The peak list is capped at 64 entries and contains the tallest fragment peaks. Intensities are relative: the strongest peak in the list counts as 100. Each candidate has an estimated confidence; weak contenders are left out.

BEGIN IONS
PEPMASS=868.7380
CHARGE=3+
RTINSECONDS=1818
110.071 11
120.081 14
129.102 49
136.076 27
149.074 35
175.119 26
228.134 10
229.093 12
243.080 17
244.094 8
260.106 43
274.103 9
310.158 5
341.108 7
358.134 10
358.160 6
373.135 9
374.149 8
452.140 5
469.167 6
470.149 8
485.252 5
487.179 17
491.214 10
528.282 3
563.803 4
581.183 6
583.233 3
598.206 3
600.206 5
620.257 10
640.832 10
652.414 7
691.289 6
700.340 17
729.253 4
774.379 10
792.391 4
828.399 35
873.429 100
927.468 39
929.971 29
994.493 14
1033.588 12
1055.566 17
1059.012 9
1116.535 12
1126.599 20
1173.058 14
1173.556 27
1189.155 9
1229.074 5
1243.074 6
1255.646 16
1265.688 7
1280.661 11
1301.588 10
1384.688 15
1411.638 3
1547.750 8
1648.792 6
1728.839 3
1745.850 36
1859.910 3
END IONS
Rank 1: MQNNEELPTYEEAKVQSQYFR, probability 0.99
Modifications: none | Calculated mass: 2603.1962 Da | Backbone bonds with an ion: 17 of 20 | Protein's organism: Homo sapiens | Precursor neutral mass: 2603.192 Da | Residues whose order the peaks leave open: M1-Q2, S17-Q18, Y19-F20
Peak labels: immonium F 120.081 | immonium Y 136.076 | y1 175.119 | int(VQ) 228.134 | int(NN) 229.093 | b2-NH3 243.080 | int(NE) 244.094 | b2 260.106 | int(NNE) 358.134 | int(NEE) 373.135 | b3 374.149 | y3 485.252 | int(NNEE) 487.179 | int(PTYE) 491.214 | y8(2+) 528.282 | y9(2+) 563.803 | b5-NH3 600.206 | int(PTYEE) 620.257 | int(PTYEEA) 691.289 | y5 700.340 | b6-NH3 729.253 | y12(2+) 774.379 | y6 828.399 | y14(2+) 873.429 | y7 927.468 | y15(2+) 929.971 | y16(2+) 994.493 | y8 1055.566 | y17(2+) 1059.012 | y9 1126.599 | y19(2+) 1173.058 | y19(2+) 13C 1173.556 | y10 1255.646 | y11 1384.688 | y12 1547.750 | y13 1648.792 | y14 1745.850

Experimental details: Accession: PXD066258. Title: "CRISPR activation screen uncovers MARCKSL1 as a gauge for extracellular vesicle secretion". Sample source (organism): Homo sapiens. TurboID streptavidin pull-down gel bands; reduction, alkylation, in-gel trypsin digestion. The protease here was trypsin. Spectra were acquired by HCD fragmentation.